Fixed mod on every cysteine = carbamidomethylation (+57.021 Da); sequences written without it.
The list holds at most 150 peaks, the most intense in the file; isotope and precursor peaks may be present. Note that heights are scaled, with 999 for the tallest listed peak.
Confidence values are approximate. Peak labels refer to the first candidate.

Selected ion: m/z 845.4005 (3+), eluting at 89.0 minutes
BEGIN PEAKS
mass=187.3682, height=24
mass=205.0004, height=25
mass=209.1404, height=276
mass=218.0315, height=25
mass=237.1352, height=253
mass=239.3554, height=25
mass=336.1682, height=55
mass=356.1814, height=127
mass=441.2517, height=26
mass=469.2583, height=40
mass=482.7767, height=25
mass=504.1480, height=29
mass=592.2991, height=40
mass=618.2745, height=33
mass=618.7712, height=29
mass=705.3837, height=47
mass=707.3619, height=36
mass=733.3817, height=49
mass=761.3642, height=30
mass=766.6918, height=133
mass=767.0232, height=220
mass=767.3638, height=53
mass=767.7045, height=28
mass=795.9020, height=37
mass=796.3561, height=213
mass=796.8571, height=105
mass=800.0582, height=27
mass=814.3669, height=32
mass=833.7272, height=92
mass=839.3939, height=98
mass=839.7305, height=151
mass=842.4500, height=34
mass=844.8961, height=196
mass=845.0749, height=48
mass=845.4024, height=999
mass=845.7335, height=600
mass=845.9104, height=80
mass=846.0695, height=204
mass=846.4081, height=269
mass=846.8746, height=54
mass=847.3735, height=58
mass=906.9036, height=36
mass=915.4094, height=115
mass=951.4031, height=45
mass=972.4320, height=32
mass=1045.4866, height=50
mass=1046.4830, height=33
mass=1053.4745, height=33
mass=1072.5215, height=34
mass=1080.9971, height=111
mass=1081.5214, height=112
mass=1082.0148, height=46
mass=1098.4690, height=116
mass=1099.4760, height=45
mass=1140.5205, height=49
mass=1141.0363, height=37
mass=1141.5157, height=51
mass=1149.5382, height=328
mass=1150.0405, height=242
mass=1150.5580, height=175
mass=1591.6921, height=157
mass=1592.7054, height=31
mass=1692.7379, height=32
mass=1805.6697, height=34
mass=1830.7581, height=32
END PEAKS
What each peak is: a2 209.1404 | b2 237.1352 | HTP internal 336.1682 | b3-H2O 356.1814 | HAFI internal 469.2583 | b5 592.2991 | y9^2 618.2745 | y9^2 13C 618.7712 | b6 705.3837 | y19^3 766.6918 | y19^3 13C 767.0232 | y19^3 13C2 767.3638 | y19^3 13C3 767.7045 | y13^2 796.3561 | y13^2 13C 796.8571 | p-H2O^3 839.3939 | p-H2O^3 13C 839.7305 | b7 842.4500 | p^3 845.4024 | p^3 13C 845.7335 | p^3 13C2 846.0695 | p^3 13C3 846.4081 | y15-NH3^2 906.9036 | y15^2 915.4094 | y7 951.4031 | y17^2 1045.4866 | y18^2 1080.9971 | y8 1098.4690 | y8 13C 1099.4760 | y19-H2O^2 1140.5205 | y19-NH3^2 1141.0363 | y19^2 1149.5382 | y19^2 13C 1150.0405 | y13 1591.6921 | y13 13C 1592.7054 | y14 1692.7379
Putative peptide: HVHAFIHTPTGTHFCEVEQMR, 0.99
Formula: C111H164N34O31S2; Theoretical neutral mass: 2533.1743 Da; Error: +2.1 ppm; Backbone bonds with an ion: 10 of 20; Protein match: Uricase (Uox, P25688); Position in protein: 127-147; Order not shown by the fragments: H1-V2, P9-T12, C15-R21

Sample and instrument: The specimen is from Mus musculus. Sample details: material: primary hepatocytes; genotype: liver-specific Cluh knockout. Digestion: trypsin. The spectra come from Q Exactive, and fragmentation was by HCD.